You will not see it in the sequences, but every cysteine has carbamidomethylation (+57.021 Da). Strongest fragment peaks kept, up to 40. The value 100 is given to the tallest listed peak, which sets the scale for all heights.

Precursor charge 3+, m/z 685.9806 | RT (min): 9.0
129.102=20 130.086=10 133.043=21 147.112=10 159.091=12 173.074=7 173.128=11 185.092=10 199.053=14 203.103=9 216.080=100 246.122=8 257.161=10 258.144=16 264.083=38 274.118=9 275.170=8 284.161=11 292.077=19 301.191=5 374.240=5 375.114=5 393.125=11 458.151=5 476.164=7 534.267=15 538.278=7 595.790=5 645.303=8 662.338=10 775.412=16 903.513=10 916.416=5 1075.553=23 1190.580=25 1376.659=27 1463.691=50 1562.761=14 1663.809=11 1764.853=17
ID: CMTTVSWDGDKLQCVQK
Certainty: 99%
Modifications: only the fixed ones
Molecular formula: C85H138N24O29S3
Explained intensity: 73%
Cleavages seen: 13 of 16
Precursor neutral mass: 2054.920 Da
Explained peaks: y1-H2O at 129.102 | y1-NH3 at 130.086 | a1 at 133.043 | y1 at 147.112 | immonium W at 159.091 | int. TT-H2O at 185.092 | int. TT at 203.103 | int. SW-CO at 246.122 | y2-H2O at 257.161 | y2-NH3 at 258.144 | a2 at 264.083 | int. SW at 274.118 | y2 at 275.170 | b2 at 292.077 | y3 at 374.240 | b3-H2O at 375.114 | b3 at 393.125 | b4-H2O at 476.164 | y4 at 534.267 | y9^2 at 538.278 | y10^2 at 595.790 | y5-NH3 at 645.303 | y6 at 775.412 | y7 at 903.513 | y9 at 1075.553 | y10 at 1190.580 | y11 at 1376.659 | y12 at 1463.691 | y13 at 1562.761 | y14 at 1663.809 | y15 at 1764.853

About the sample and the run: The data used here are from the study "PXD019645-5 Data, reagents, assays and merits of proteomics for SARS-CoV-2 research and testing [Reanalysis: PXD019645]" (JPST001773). The proteins were cleaved with trypsin. Mass spectrometer used: Orbitrap Fusion Lumos.